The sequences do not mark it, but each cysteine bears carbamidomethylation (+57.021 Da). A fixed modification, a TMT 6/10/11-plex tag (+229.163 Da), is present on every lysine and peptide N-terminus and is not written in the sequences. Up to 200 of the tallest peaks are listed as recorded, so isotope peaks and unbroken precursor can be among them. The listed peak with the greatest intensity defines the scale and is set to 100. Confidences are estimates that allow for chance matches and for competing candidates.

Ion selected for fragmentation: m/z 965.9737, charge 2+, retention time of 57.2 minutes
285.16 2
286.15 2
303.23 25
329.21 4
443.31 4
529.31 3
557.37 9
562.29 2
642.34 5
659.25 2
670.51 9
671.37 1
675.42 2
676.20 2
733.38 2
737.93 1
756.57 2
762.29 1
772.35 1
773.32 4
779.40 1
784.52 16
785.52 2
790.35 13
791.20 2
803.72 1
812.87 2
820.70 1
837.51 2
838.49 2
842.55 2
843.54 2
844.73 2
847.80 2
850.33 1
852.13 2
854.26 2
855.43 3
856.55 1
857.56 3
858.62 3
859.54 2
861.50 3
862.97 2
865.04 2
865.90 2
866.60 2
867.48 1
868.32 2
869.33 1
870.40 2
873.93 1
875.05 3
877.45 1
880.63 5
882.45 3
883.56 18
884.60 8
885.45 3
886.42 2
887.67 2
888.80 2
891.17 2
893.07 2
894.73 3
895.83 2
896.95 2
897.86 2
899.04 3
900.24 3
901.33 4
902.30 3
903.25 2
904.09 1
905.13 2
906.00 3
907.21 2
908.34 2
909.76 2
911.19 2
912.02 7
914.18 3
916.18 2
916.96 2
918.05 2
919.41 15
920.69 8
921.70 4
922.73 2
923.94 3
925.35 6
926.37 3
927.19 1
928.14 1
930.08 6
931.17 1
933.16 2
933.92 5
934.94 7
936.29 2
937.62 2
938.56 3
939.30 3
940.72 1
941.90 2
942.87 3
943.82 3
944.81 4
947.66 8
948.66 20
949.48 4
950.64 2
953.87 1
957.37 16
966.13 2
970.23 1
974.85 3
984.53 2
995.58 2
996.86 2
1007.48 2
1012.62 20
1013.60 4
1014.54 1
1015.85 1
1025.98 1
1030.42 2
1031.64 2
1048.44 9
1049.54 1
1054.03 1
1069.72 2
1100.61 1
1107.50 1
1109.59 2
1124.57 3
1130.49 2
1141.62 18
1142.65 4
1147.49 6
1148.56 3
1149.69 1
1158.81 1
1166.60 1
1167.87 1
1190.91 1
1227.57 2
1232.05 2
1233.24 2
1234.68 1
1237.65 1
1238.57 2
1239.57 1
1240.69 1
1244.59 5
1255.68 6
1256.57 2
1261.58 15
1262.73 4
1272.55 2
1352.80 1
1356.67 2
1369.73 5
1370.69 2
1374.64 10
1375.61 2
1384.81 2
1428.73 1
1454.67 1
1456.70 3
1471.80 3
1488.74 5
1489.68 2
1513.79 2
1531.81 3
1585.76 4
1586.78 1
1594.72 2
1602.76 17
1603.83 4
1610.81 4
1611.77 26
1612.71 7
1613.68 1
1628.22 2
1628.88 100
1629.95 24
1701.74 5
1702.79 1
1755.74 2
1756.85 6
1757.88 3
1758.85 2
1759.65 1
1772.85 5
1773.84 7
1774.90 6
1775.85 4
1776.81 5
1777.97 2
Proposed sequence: VNNLNVEENNSGDQR
Match confidence: almost certain, 99%
Molecular formula: C74[13C]4H128N25[15N]O31
Mass error: -0.8 ppm
Share of listed intensity explained: 55%
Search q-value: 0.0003
Protein's organism: Mus musculus
Neutral mass: 1929.933 Da
Matched peaks:
y2 303.23
y7 790.35
y8 919.41
y9 1048.44
y10 1147.49
y11 1261.58
y12 1374.64
y13 1488.74
y14 1602.76
b1 329.21
b2 443.31
b3 557.37
b4 670.51
b5 784.52
b6 883.56
b7 1012.62
b8 1141.62
b9 1255.68
b10 1369.73
b11 1456.70
b13 1628.88
b14 1756.85
y2-NH3 286.15
y7-NH3 773.32
y8-H2O 901.33
y9-H2O 1030.42
y11-NH3 1244.59
y14-NH3 1585.76
b8-NH3 1124.57
b13-H2O 1610.81
b13-NH3 1611.77
a3 529.31
b4 13C 671.37
b5 13C 785.52
y7 13C 791.20
b6 13C 884.60
b7 13C 1013.60
y9 13C 1049.54
b8 13C 1142.65
y10 13C 1148.56
b9 13C 1256.57
y11 13C 1262.73
b10 13C 1370.69
y12 13C 1375.61
y13 13C 1489.68
y14-NH3 13C 1586.78
y14 13C 1603.83
b13-NH3 13C 1612.71
b13 13C 1629.95
b14 13C 1757.88

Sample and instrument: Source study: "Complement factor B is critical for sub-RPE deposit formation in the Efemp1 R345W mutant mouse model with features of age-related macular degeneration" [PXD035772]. Sampled organism(s): Mus musculus. The protease here was trypsin. Fragmentation was carried out by CID, with Orbitrap Fusion Lumos as the instrument. Fragment masses are of low resolution, good to about 0.5 m/z.